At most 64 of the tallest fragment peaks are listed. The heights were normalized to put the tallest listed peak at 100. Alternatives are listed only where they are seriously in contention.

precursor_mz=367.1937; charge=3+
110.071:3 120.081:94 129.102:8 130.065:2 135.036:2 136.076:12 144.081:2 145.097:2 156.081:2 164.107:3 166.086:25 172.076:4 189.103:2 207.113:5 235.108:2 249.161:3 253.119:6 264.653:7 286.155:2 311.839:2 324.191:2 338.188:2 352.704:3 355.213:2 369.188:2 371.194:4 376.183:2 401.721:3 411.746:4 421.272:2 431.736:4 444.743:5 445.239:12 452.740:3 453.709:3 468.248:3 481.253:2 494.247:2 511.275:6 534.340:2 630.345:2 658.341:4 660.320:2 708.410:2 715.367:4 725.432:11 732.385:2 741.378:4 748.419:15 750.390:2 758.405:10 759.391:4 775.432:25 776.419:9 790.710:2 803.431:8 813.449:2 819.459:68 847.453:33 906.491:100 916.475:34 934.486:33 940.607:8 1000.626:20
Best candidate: RTNRFTASF
Est. probability: 99%
Modified residues: none
Elemental formula: C48H74N16O14
Matched intensity: 69%
Protein: V-type proton ATPase 116 kDa subunit a 3 (TCIRG1, Q13488)
Precursor neutral mass: 1098.559 Da
Residues whose order the peaks leave open: R1-R4
Peak identities: {"120.081": "imm. F", "166.086": "y1", "235.108": "y2-H2O", "253.119": "y2", "264.653": "b4 2+", "338.188": "b5 2+", "511.275": "b4-NH3", "658.341": "b5-NH3", "748.419": "a6", "758.405": "b6-H2O", "759.391": "b6-NH3", "776.419": "b6", "819.459": "a7", "847.453": "b7", "906.491": "a8", "916.475": "b8-H2O", "934.486": "b8"}

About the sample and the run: Taxon: Homo sapiens. The sample: material: primary tumor tissue (colon); clinical group: colorectal adenocarcinoma; extract: HLA class I peptides (W6/32 immunoprecipitation). Was there a digestion step? No, the peptides were measured without protease treatment. Instrument = Orbitrap Ascend.